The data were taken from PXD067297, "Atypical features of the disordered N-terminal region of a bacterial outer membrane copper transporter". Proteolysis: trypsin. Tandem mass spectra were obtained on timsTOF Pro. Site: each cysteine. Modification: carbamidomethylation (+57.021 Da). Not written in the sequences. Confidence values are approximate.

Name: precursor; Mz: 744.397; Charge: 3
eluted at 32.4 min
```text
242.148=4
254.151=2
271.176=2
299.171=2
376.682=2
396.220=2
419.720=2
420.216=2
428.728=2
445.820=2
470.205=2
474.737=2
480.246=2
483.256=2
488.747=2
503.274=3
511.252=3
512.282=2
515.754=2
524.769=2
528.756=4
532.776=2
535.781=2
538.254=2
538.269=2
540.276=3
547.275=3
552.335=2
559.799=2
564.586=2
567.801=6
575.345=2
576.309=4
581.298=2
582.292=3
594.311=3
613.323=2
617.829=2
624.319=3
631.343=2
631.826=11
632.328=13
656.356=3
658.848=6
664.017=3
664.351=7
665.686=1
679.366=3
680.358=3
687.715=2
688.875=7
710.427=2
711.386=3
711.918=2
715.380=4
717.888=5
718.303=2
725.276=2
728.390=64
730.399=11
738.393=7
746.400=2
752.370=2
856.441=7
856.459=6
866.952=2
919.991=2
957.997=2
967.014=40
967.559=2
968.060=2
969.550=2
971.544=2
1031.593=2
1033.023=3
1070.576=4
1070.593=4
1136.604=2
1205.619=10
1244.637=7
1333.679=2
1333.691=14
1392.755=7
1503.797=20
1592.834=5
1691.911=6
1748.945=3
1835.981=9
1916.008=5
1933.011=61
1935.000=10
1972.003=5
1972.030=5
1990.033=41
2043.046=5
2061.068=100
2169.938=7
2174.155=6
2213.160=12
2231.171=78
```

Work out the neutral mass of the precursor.
Neutral mass: 2230.169 Da; formula: (m/z − 1.00728) × 3.

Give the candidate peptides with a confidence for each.
* GLAGPSGVSAHNLTLQPGAQDLK - confident, 99%

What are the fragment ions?
m/z 503.274: y4
m/z 631.343: y6
m/z 728.390: y7
m/z 856.459: y8
m/z 428.728: y8^2
m/z 969.550: y9
m/z 1070.576: y10
m/z 717.888: y13^2
m/z 1592.834: y15
m/z 1691.911: y16
m/z 1748.945: y17
m/z 1835.981: y18
m/z 1933.011: y19
m/z 967.014: y19^2
m/z 1990.033: y20
m/z 664.017: y20^3
m/z 2061.068: y21
m/z 2174.155: y22
m/z 242.148: b3
m/z 299.171: b4
m/z 396.220: b5
m/z 483.256: b6
m/z 540.276: b7
m/z 524.769: b12^2
m/z 581.298: b13^2
m/z 631.826: b14^2
m/z 1503.797: b16
m/z 1972.003: b21
m/z 613.323: y6-18
m/z 419.720: y8-18^2
m/z 420.216: y8-17^2
m/z 1916.008: y19-17
m/z 957.997: y19-18^2
m/z 1972.030: y20-18
m/z 2043.046: y21-18
m/z 515.754: b12-18^2
m/z 1244.637: b14-18
m/z 679.366: b15-18^2
m/z 856.441: b19-17^2
m/z 919.991: b20-18^2
m/z 271.176: a4
m/z 512.282: a7
m/z 738.393: prec-18^3
m/z 2231.171: prec
m/z 632.328: b14^2 isotope
m/z 664.351: y20^3 isotope